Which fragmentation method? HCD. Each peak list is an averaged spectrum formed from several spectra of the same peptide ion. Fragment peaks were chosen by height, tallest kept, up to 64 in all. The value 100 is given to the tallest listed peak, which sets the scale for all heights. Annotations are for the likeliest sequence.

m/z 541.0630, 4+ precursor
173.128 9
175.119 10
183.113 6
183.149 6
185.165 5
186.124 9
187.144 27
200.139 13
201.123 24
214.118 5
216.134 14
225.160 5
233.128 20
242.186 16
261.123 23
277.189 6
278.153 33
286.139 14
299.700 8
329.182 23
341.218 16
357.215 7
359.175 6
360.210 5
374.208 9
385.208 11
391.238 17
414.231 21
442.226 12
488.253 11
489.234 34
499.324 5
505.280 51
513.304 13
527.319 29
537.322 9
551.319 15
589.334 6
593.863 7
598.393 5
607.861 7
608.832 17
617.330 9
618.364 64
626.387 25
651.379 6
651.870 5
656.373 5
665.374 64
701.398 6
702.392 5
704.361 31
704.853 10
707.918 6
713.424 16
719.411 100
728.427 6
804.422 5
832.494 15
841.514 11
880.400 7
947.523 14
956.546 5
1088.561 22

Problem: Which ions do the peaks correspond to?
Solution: internal KG = 186.12; internal SK = 216.13; b2-NH3 = 225.16; b2 = 242.19; y2-NH3 = 261.12; y2 = 278.15; internal GDL = 286.14; internal TLN = 329.18; internal LNL = 341.22; b7++ = 357.22; internal NLM = 359.18; y6++ = 360.21; y3-NH3 = 374.21; internal GDLV = 385.21; y3 = 391.24; b4 = 414.23; y4-NH3 = 488.25; internal PYID = 489.23; a5 = 499.32; y4 = 505.28; b5 = 527.32; b10++ = 551.32; a6 = 598.39; b11++ = 607.86; y5 = 618.36; b6 = 626.39; b12-H2O++ = 656.37; b12++ = 665.37; y6-H2O = 701.40; y6-NH3 = 702.39; b7 = 713.42; y6 = 719.41; y7 = 832.49; b8 = 841.51; y8 = 947.52

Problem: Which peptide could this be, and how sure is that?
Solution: IKGDLVSKPYIDITLNLMK
Reliability: near certain

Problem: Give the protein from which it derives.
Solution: 3-phosphoshikimate 1-carboxyvinyltransferase (aroA, P0A6D3), residues 191 to 209.

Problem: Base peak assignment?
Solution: m/z 719.411 is assigned as y6, that is, the last 6 residues (TLNLMK), charge 1+.